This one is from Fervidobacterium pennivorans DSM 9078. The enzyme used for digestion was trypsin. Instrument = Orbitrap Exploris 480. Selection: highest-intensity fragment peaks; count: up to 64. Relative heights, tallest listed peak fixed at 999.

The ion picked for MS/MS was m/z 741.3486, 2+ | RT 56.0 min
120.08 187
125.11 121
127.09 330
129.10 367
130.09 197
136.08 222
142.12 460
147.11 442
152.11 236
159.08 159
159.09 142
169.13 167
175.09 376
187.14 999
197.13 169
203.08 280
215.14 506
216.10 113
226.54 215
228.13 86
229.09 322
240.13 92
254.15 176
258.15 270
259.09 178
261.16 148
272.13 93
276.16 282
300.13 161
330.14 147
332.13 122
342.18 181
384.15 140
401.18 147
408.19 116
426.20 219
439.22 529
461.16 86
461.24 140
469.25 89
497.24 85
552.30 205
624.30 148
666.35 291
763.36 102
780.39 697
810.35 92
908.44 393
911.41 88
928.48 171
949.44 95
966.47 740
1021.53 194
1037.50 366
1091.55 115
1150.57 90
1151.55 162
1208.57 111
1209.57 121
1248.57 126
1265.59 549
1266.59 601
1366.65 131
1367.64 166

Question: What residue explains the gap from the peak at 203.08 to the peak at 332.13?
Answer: For a gap of 129.05, the match is glutamate (E), with residue mass 129.04.

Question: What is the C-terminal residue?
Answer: Residue: lysine (K).

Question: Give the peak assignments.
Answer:
147.11 y1
261.16 y2
461.24 y4
624.30 y5
908.44 y8
1021.53 y9
1150.57 y10
203.08 b2
332.13 b3
129.10 y1-H2O
130.09 y1-NH3
175.09 a2
136.08 immonium Y

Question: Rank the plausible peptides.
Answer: AMEEIGNLYAENK
Confidence in the match: 99%
Other candidates: -
Looks chimeric with: LTGGNAWNNLYEK (2+), giving b2 215.14, y2 276.16, y3 439.22, y4 552.30, y5 666.35, y6 780.39, y7 966.47, y8 1037.50, y9 1151.55, y10 1208.57, y11 1265.59